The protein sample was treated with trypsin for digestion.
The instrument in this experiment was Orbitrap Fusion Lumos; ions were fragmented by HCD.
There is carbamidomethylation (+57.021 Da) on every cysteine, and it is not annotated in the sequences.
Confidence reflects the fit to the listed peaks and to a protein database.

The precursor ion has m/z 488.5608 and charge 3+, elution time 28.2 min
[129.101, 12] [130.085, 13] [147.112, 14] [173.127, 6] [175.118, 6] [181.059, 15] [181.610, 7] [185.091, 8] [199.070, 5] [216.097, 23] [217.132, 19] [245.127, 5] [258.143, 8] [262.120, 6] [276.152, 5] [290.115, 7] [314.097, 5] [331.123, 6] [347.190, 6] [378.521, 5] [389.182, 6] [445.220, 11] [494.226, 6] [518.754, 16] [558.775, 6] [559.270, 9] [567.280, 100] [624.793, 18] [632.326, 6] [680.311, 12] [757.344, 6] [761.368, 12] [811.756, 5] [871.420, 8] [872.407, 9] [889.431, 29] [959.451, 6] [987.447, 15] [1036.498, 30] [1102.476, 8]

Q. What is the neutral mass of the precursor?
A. With 1.00728 as the proton mass, (m/z − 1.00728) × 3 = 1462.661 Da.

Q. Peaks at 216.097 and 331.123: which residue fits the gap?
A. The gap equals 115.026 and corresponds to aspartate (D), which has a residue mass of 115.027.

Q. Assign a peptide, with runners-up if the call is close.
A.
* SQDPFQEREAEK	99%

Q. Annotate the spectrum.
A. 567.280: y9 2+ | 1036.498: y8 | 889.431: y7 | 216.097: b2 | 217.132: internal PF-CO | 624.793: y10 2+ | 518.754: y8 2+ | 147.112: y1 | 130.085: y1-NH3 | 680.311: y11-NH3 2+ | 761.368: y6 | 129.101: y1-H2O | 445.220: y7 2+ | 872.407: y7-NH3 | 258.143: y2-H2O | 871.420: y7-H2O | 331.123: b3 | 347.190: y3 | 314.097: b3-NH3 | 245.127: internal PF | 276.152: y2 | 199.070: b2-NH3 | 378.521: y9 3+